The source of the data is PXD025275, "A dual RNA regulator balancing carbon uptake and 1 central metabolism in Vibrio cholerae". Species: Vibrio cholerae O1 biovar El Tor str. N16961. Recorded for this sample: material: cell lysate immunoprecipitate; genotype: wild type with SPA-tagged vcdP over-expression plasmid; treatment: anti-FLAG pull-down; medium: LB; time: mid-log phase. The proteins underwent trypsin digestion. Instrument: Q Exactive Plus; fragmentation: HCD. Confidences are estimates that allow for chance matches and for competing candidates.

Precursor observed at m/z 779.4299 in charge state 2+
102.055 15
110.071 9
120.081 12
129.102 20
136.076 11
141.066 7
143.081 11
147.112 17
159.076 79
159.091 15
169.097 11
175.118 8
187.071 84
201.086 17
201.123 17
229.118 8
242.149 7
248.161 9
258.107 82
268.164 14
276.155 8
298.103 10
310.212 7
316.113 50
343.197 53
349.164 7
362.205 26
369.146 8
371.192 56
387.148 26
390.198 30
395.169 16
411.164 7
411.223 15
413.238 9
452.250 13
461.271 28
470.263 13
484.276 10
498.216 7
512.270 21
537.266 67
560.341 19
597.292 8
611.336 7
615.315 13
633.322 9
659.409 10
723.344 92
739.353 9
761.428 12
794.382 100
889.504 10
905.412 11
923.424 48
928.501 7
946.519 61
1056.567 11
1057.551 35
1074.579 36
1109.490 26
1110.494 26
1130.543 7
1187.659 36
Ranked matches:
  AADIIQGTEVVVNTK: 99%
Modified residues: none | Elemental formula: C67H116N18O24 | Precursor mass error: +2.7 ppm | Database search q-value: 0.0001 | Source protein: Transcriptional regulator AsnC (VC_0071, Q9KVR8) | Protein positions: 49-63
Peak assignments: immonium E 102.055, y1-H2O 129.102, b2 143.081, y1 147.112, y2 248.161, b3 258.107, a4 343.197, y3 362.205, b4 371.192, internal ADII 413.238, y4 461.271, internal DIIQ 470.263, b5 484.276, y5 560.341, y6 659.409, y8 889.504, y9-H2O 928.501, y9 946.519, y10-H2O 1056.567, y10-NH3 1057.551, y10 1074.579, y11 1187.659